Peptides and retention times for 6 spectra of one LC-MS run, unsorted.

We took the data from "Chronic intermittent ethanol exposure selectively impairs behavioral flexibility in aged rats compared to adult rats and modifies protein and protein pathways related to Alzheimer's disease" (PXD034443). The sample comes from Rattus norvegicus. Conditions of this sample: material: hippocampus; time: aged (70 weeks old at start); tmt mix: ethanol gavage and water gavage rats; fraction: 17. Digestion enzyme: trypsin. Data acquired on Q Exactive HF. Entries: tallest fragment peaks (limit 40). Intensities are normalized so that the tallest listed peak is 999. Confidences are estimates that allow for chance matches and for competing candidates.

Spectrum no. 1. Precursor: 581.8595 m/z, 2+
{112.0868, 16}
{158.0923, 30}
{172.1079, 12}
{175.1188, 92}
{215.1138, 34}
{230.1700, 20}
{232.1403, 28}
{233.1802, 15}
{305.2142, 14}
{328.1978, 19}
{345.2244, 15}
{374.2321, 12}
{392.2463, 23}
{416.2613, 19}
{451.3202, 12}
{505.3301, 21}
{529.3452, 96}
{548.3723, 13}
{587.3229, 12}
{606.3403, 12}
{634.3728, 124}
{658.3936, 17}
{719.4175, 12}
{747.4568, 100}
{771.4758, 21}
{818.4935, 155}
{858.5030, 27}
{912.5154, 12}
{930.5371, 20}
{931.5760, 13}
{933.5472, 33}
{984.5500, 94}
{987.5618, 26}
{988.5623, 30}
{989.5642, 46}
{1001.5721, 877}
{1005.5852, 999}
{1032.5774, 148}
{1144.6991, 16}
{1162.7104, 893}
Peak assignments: y1 at 175.1188, y2 at 232.1403, y3 at 345.2244, y4 at 416.2613, y5 at 529.3452, y6 at 658.3936, y7 at 771.4758, b1 at 392.2463, b2 at 505.3301, b3 at 634.3728, b4 at 747.4568, b5 at 818.4935, b6 at 931.5760, y1-NH3 at 158.0923, y2-NH3 at 215.1138, y3-NH3 at 328.1978, precursor at 1162.7104, imm R-NH3 at 112.0868, intact tag at 305.2142
Putative peptide: (tmtpro)-SLELAIGR
Estimated confidence: confident
tR = 62.1 min

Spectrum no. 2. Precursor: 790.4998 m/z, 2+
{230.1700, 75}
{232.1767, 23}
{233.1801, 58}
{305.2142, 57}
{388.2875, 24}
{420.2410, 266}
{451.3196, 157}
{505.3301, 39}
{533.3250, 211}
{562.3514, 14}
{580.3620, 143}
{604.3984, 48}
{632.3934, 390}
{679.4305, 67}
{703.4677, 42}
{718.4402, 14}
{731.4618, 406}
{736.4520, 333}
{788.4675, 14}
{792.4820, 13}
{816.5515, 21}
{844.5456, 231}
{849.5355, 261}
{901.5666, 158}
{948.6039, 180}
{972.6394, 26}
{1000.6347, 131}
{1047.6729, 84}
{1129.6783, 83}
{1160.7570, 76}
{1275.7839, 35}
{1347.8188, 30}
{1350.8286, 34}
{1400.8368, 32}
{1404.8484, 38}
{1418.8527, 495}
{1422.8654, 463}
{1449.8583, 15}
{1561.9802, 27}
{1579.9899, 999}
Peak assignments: y1 at 451.3196, y2 at 580.3620, y3 at 679.4305, y4 at 736.4520, y5 at 849.5355, y6 at 948.6039, y7 at 1047.6729, y8 at 1160.7570, b1 at 420.2410, b2 at 533.3250, b3 at 632.3934, b4 at 731.4618, b5 at 844.5456, b6 at 901.5666, b7 at 1000.6347, b8 at 1129.6783, y2-H2O at 562.3514, y4-H2O at 718.4402, a2 at 505.3301, a3 at 604.3984, a4 at 703.4677, a5 at 816.5515, a7 at 972.6394, precursor at 1579.9899, intact tag at 305.2142
Putative peptide: (tmtpro)-DIVVLGVEK(tmtpro)
Estimated confidence: confident
tR = 76.5 min

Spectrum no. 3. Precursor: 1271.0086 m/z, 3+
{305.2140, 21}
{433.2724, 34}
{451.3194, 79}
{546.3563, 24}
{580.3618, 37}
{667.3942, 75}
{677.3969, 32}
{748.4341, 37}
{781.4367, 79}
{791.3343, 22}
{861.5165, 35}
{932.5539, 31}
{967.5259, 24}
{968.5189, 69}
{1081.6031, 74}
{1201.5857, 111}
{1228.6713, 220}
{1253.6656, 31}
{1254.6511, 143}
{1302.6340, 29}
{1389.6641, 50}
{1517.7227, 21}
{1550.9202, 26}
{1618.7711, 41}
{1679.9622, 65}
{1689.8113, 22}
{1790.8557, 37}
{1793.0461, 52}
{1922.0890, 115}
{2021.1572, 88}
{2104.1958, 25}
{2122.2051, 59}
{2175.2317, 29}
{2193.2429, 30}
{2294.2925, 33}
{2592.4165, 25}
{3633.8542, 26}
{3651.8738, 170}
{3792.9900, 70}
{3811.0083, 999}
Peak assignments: y6 at 791.3343, y10 at 1201.5857, y11 at 1302.6340, y12 at 1389.6641, y13 at 1517.7227, y14 at 1618.7711, y15 at 1689.8113, y16 at 1790.8557, b1 at 433.2724, b2 at 546.3563, b3 at 677.3969, b4 at 748.4341, b5 at 861.5165, b6 at 932.5539, b9 at 1550.9202, b10 at 1679.9622, b11 at 1793.0461, b12 at 1922.0890, b13 at 2021.1572, b14 at 2122.2051, b15 at 2193.2429, b16 at 2294.2925, b14-H2O at 2104.1958, b15-H2O at 2175.2317, b19-H2O at 2592.4165, precursor at 3811.0083, intact tag at 305.2140
Putative peptide: (tmtpro)-QLMALAGK(tmtpro)EEIEVTATQSTPSLLC(cam)EETPR
Estimated confidence: confident
tR = 87.4 min

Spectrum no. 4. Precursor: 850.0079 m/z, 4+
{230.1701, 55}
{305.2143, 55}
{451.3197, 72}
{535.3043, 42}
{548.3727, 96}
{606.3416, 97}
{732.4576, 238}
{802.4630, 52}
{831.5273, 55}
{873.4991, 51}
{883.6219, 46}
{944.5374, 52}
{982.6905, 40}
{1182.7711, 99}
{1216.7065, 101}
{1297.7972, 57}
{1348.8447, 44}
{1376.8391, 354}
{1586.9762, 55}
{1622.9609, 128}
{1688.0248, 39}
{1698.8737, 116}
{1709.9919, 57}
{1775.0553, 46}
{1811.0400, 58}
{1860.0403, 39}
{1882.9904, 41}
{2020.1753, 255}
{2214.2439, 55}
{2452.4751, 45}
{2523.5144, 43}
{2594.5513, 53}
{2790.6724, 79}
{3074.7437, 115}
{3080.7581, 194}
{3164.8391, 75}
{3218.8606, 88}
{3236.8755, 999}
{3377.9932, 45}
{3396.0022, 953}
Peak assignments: y1 at 451.3197, y2 at 883.6219, y3 at 982.6905, y5 at 1182.7711, y6 at 1297.7972, y9 at 1622.9609, y10 at 1709.9919, y11 at 1811.0400, b2 at 535.3043, b3 at 606.3416, b5 at 802.4630, b6 at 873.4991, b7 at 944.5374, b8 at 1376.8391, b10 at 1586.9762, b11 at 1688.0248, b12 at 1775.0553, a8 at 1348.8447, int AEVK(tmtpro) at 732.4576, intact tag at 305.2143
Putative peptide: (tmtpro)-TEAPVAAK(tmtpro)PLTSPLDDAEVK(tmtpro)K(tmtpro)
Estimated confidence: confident
tR = 63.8 min

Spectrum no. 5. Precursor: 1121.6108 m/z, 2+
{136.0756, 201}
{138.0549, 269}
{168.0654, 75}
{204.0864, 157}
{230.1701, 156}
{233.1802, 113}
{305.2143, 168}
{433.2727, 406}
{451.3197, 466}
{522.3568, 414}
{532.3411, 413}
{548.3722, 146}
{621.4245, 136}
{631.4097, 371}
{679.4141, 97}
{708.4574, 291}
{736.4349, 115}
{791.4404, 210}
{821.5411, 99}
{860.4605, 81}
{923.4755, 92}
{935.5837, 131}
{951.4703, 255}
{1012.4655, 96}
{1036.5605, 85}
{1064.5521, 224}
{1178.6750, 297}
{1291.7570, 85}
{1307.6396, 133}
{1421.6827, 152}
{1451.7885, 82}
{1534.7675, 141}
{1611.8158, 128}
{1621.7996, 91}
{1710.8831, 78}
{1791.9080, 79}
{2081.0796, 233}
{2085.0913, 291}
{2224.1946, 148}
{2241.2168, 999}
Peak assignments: y1 at 451.3197, y2 at 522.3568, y3 at 621.4245, y4 at 708.4574, y5 at 821.5411, y6 at 935.5837, y9 at 1178.6750, y10 at 1291.7570, y11 at 1451.7885, y12 at 1611.8158, y13 at 1710.8831, b1 at 433.2727, b2 at 532.3411, b3 at 631.4097, b4 at 791.4404, b5 at 951.4703, b6 at 1064.5521, b9 at 1307.6396, b10 at 1421.6827, b11 at 1534.7675, b12 at 1621.7996, b14 at 1791.9080, a5 at 923.4755, a6 at 1036.5605, intact tag at 305.2143
Putative peptide: (tmtpro)-QVVC(cam)C(cam)IGGENLSVAK(tmtpro)
Estimated confidence: confident
tR = 66.6 min

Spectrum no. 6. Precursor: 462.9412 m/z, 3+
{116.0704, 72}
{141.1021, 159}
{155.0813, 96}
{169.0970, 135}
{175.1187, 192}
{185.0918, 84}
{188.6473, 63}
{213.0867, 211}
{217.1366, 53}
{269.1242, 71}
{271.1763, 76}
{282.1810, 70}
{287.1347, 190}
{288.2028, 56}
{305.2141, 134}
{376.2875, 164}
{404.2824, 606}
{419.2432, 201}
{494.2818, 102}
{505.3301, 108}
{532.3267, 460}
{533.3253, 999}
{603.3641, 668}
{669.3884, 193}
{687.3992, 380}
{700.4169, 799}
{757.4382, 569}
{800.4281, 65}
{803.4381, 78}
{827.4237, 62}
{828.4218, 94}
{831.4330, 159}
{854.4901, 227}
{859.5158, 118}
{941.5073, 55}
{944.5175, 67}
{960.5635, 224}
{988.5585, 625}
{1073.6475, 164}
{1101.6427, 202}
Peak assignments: y1 at 175.1187, y2 at 288.2028, y3 at 419.2432, y4 at 532.3267, y5 at 603.3641, y6 at 700.4169, y7 at 757.4382, y8 at 854.4901, b1 at 404.2824, b2 at 533.3253, b4 at 687.3992, y2-NH3 at 271.1763, b4-H2O at 669.3884, a1 at 376.2875, a2 at 505.3301, int PA-CO at 141.1021, int PG at 155.0813, int PA at 169.0970, int PAL at 282.1810, intact tag at 305.2141
Putative peptide: (tmtpro)-VEPGPALMLR
Estimated confidence: confident
tR = 68.0 min